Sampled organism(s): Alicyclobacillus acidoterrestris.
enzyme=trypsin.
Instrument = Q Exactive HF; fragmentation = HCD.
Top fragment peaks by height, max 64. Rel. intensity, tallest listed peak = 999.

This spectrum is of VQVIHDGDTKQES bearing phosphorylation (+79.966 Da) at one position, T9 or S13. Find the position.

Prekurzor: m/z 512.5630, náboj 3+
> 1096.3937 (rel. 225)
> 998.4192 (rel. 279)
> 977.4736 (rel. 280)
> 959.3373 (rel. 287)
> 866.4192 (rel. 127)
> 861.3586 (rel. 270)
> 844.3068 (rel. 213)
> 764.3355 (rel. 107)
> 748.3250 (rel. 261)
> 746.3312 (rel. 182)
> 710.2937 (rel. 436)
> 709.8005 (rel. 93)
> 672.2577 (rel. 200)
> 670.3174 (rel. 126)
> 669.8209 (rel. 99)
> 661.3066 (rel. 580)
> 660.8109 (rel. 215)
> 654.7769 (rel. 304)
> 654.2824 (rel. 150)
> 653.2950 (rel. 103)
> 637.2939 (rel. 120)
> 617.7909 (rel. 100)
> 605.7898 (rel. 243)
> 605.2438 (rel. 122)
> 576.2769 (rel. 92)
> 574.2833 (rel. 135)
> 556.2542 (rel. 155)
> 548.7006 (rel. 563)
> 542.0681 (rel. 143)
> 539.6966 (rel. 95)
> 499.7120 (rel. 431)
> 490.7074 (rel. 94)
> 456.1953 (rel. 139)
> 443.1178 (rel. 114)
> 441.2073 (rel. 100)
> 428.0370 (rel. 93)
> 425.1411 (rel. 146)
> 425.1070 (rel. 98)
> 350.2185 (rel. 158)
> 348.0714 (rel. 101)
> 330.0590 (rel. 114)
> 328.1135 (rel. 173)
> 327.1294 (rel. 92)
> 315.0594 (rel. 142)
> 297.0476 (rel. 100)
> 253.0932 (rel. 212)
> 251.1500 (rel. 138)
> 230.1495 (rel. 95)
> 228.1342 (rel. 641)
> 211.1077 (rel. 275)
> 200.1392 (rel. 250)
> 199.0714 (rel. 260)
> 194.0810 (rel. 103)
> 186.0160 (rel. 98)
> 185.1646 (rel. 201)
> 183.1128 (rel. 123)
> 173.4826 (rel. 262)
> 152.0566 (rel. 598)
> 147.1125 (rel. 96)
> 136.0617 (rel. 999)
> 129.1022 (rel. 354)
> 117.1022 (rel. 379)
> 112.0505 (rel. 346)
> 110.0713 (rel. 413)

The site that agrees with y1 at 186.0160, y2 at 315.0594 and y3 at 443.1178 is S13 and not T9. The modification is on S13: VQVIHDGDTKQES[+79.9663].

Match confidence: 99%
Labelled peaks: 228.13 [b2]; 548.70 [y9++]; 710.29 [y12-NH3++]; 499.71 [y9-H3PO4++]; 110.07 [H immonium]; 654.78 [y11++]; 959.34 [y8]; 998.42 [y9-H3PO4]; 211.11 [b2-NH3]; 861.36 [y8-H3PO4]; 200.14 [a2]; 605.79 [y11-H3PO4++]; 1096.39 [y9]; 844.31 [y7]; 253.09 [HD internal]; 672.26 [y5]; 746.33 [y7-H3PO4]; 350.22 [VIH internal]; 556.25 [y10-H3PO4++]; 425.14 [HDGD internal]; 315.06 [y2]; 251.15 [IH internal]; 574.28 [y5-H3PO4]; 670.32 [y12-H3PO4++ 13C]; 605.24 [y10++]; 443.12 [y3]; 297.05 [y2-H2O]; 669.82 [y12-H3PO4++]; 425.11 [y3-H2O]; 186.02 [y1]; 230.15 [TK internal]; 539.70 [y9-H2O++]; 709.80 [y12-H2O++]